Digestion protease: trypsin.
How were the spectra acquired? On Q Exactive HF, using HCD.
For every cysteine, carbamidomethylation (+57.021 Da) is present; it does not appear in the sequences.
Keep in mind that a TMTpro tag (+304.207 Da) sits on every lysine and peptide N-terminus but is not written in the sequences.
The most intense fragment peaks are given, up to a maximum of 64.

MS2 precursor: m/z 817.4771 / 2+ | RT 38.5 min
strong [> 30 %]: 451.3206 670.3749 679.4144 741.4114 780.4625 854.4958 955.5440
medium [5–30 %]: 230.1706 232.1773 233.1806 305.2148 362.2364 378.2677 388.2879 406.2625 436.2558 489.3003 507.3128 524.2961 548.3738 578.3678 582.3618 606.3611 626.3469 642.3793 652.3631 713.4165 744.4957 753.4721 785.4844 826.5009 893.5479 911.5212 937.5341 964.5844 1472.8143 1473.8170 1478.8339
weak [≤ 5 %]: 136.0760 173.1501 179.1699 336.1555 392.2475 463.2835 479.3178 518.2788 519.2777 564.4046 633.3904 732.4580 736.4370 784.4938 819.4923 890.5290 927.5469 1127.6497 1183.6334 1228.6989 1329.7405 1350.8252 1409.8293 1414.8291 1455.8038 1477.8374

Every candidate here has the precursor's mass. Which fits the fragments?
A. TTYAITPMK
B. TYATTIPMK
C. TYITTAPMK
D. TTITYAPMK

A. b and y ions matched to peaks: 15 for A, 9 for B, 7 for C and 9 for D.

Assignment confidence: 0.99
Fragment annotation: 136.0760: Y immonium, 305.2148: tag ion, 336.1555: int. TYA, 378.2677: a1, 406.2625: b1, 451.3206: y1, 479.3178: a2, 489.3003: b2-H2O, 507.3128: b2, 582.3618: y2, 642.3793: a3, 652.3631: b3-H2O, 670.3749: b3, 679.4144: y3, 713.4165: a4, 741.4114: b4, 780.4625: y4, 826.5009: a5, 854.4958: b5, 893.5479: y5, 927.5469: a6, 937.5341: b6-H2O, 955.5440: b6, 964.5844: y6, 1127.6497: y7, 1183.6334: b8, 1228.6989: y8